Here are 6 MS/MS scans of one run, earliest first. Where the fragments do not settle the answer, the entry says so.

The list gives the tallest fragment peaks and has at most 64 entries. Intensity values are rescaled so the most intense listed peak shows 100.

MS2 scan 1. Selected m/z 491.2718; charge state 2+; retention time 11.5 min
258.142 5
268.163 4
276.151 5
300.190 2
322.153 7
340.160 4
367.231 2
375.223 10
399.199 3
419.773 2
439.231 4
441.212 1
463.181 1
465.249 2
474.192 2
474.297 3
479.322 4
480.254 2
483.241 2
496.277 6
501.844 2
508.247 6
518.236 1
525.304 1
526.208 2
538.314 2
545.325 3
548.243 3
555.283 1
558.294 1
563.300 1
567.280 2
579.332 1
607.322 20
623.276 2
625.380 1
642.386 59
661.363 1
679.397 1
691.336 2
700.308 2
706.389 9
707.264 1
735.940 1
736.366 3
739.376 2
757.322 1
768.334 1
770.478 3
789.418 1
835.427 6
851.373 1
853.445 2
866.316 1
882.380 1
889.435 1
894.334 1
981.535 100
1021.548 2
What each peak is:
258.142: y2-H2O
268.163: internal PAV
276.151: y2
322.153: b4-H2O
340.160: b4
367.231: internal PAVV
375.223: y3
474.297: y4
480.254: a6
496.277: internal PAVVE
508.247: b6
545.325: y5
607.322: b7
642.386: y6
706.389: b8
770.478: y7
835.427: b9
981.535: p
Suggested sequence: GN[Ammonia-loss]GKPAVVEK
Estimated confidence: 70%
Other contenders: none in contention

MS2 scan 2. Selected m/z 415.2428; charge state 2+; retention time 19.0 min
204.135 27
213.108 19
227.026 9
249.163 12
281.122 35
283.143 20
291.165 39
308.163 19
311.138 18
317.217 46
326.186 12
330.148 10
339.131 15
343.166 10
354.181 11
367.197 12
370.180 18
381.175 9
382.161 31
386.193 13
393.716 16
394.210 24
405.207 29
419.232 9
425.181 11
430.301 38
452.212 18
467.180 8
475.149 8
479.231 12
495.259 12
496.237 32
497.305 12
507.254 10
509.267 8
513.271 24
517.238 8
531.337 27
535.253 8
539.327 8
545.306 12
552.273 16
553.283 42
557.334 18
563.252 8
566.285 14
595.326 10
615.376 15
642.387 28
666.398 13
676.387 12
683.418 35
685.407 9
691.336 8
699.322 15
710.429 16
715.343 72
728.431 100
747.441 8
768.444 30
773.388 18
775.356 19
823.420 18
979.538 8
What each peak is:
204.135: y2
281.122: b3-H2O
317.217: y3
430.301: y4
495.259: b5-H2O
496.237: b5-NH3
513.271: b5
710.429: y7-H2O
728.431: y7
Suggested sequence: TNT[Dehydrated]TLLGK
Estimated confidence: 65%
Other contenders: TNTT[Dehydrated]LLGK, probability 20%
The peaks do not settle the modification site.

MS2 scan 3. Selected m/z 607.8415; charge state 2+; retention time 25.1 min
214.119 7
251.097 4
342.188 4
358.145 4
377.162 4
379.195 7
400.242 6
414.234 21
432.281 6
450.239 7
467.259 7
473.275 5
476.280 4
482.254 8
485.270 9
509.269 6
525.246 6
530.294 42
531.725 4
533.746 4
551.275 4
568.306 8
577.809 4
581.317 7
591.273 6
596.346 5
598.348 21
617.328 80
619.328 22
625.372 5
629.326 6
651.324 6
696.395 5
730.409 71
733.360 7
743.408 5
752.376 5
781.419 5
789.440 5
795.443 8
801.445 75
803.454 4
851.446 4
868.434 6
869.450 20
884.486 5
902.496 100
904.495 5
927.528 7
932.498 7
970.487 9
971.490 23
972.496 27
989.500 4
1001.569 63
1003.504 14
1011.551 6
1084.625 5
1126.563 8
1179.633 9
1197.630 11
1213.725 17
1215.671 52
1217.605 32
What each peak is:
214.119: b2
414.234: b4
467.259: b5-H2O
473.275: y5
485.270: b5
530.294: y6
598.348: b6
617.328: y7
730.409: y8
801.445: y9
884.486: y10-H2O
902.496: y10
1001.569: y11
1011.551: b11
Suggested sequence: VNVTAISGPATGK
Estimated confidence: 99%
Other contenders: none in contention
Elemental formula: C52H91N15O18
Organism: Flavobacterium johnsoniae
Residues whose order the peaks leave open: V1-N2, P9-T11, G12-K13

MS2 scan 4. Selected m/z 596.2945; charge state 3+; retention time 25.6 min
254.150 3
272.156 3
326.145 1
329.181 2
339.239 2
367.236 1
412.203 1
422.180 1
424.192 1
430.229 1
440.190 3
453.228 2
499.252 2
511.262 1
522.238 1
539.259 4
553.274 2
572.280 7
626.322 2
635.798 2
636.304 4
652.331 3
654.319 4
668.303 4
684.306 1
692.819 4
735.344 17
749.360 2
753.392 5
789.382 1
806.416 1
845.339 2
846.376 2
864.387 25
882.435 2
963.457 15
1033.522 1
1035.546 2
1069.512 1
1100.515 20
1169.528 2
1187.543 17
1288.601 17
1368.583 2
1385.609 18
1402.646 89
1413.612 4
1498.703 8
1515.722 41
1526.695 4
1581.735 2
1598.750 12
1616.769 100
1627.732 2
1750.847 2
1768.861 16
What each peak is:
254.150: b3-H2O
326.145: internal TSH
329.181: internal TIN
367.236: b4-H2O
430.229: internal TINT
440.190: internal NTSH
572.280: y5
635.798: y11-H2O(2+)
692.819: y12-H2O(2+)
735.344: y6
749.360: y13-H2O(2+)
806.416: b8-H2O
846.376: y7-H2O
864.387: y7
963.457: y8
1100.515: y9
1169.528: y10-H2O
1187.543: y10
1288.601: y11
1385.609: y12-NH3
1402.646: y12
1515.722: y13
1598.750: y14-H2O
1616.769: y14
Suggested sequence: GITINTSHVEYET[Dehydrated]ANR
Estimated confidence: 55%
Other contenders: GITINTSHVEYE[Dehydrated]TANR, probability 30%
The peaks do not settle the modification site.
Organism: Flavobacterium johnsoniae

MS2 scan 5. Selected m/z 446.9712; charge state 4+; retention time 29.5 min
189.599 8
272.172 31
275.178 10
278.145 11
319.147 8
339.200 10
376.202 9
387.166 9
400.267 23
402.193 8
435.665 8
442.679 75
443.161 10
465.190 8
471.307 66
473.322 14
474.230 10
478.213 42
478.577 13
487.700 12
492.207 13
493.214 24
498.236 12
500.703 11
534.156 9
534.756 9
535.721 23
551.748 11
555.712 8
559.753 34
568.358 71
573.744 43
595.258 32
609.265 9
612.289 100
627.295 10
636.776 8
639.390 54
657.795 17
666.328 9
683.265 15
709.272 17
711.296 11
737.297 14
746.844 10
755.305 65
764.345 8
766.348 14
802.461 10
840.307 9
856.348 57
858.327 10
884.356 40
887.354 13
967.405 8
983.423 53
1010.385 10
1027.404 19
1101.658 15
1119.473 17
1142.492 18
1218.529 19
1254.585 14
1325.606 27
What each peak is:
272.172: y2
400.267: y3
471.307: y4
568.358: y5
639.390: y6
737.297: b7-H2O
755.305: b7
802.461: y7
856.348: a8
884.356: b8
983.423: b9
1254.585: y11
1325.606: y12
Suggested sequence: FLAQADAEVYAPAKPR plus a calcium ion in place of two protons (+37.947 Da), site not determined
Estimated confidence: 90%
Other contenders: none in contention
Organism: Flavobacterium johnsoniae

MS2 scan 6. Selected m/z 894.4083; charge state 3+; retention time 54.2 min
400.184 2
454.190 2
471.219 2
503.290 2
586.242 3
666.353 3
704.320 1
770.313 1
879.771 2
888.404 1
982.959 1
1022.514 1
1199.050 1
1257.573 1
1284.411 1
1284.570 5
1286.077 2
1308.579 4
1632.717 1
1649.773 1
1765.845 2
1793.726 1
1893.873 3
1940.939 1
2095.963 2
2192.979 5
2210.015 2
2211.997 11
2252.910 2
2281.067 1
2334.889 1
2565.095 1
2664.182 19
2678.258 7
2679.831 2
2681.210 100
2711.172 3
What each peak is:
400.184: b4
454.190: b5-NH3
471.219: b5
503.290: y5
586.242: b6
666.353: y6
704.320: y12(2+)
770.313: b8-H2O
888.404: p-H2O(3+)
982.959: y17(2+)
1022.514: y9
1257.573: b12-NH3
1284.570: y23(2+)
1308.579: y11
1632.717: y14-NH3
1649.773: y14
1893.873: y16
2095.963: y18
2192.979: y19-H2O
2681.210: p
Suggested sequence: LGDNADMAMIELVDFNELYNGGKK with an aluminium ion in place of three protons (+23.958 Da); the site is not settled
Estimated confidence: 90%
Other contenders: none in contention
Organism: Flavobacterium johnsoniae

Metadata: Source organism: Flavobacterium johnsoniae. The digesting enzyme was trypsin. Analysis was carried out on timsTOF Pro.